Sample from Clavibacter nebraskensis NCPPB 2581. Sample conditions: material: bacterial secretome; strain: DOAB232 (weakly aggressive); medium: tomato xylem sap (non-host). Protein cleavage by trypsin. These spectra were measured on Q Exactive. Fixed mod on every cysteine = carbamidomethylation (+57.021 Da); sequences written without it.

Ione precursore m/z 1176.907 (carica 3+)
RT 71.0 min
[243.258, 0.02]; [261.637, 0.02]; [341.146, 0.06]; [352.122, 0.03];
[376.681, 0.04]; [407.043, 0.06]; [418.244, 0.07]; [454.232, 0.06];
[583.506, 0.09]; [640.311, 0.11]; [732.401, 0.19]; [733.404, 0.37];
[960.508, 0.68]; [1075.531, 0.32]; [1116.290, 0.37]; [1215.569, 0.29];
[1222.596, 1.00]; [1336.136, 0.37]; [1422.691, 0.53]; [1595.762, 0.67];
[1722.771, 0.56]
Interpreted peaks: 418.244 (y4+); 732.401 (y7+ +TNV); 960.508 (y9+ +ID); 1075.531 (y10+ +D); 1222.596 (y11+ +F); 1336.136 (y25++); 454.232 (b4+); 640.311 (b5+ +W); 341.146 (PEN internal)
Call: IPENWAFDQILEHTIGAGDQAFDIDTNVVSGR (confidence 90%)
Modified residues: none; Elemental formula: C156H234N42O52; Calculated monoisotopic mass: 3527.6957 Da; Intensity explained: 48%; Cleavages seen: 8 of 31; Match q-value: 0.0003; From protein: Conserved secreted protein (CMN_00309, A0AAI8ZFZ3); Protein's organism: Clavibacter nebraskensis; Measured neutral mass: 3527.699 Da; Order not fixed by the main ion series: I1-N4, A6-F7, D8-A21, I24-D25, T26-V28, V29-R32